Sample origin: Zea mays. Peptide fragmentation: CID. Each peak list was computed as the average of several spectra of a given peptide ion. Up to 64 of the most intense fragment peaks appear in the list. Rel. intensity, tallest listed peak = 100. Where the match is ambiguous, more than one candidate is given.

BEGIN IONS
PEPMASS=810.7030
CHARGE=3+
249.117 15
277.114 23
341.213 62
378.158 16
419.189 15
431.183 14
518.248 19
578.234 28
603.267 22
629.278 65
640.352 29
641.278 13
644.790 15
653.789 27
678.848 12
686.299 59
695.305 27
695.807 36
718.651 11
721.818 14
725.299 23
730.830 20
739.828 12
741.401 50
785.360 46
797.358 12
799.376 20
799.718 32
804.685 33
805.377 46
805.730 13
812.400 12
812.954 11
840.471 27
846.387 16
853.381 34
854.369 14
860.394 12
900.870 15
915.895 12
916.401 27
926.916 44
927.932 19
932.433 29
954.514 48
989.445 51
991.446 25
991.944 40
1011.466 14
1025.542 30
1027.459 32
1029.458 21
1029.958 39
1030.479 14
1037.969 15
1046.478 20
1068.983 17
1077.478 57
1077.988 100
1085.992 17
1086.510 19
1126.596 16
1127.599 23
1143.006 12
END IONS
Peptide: FETAEFGSSDKEIEDNIVEDR (strong)
Mods: none | Theoretical neutral mass: 2429.0870 Da | Intensity explained: 34% | Backbone bonds with an ion: 9 of 20 | Stretches of unproven order: F1-E2, G7-I13, D15-I17, E19-R21
Ion assignments: 249.117 is a2 | 277.114 is b2 | 378.158 is b3 | 419.189 is y3 | 431.183 is b4-H2O | 518.248 is y4 | 578.234 is b5 | 718.651 is y19+++ | 725.299 is b6 | 804.685 is precursor-H2O+++ | 853.381 is y15++ | 860.394 is y7 | 926.916 is y16++ | 989.445 is y8 | 991.446 is y17++ | 991.944 is y17++ M+1 | 1068.983 is y19-NH3++ | 1077.478 is y19++ | 1077.988 is y19++ M+1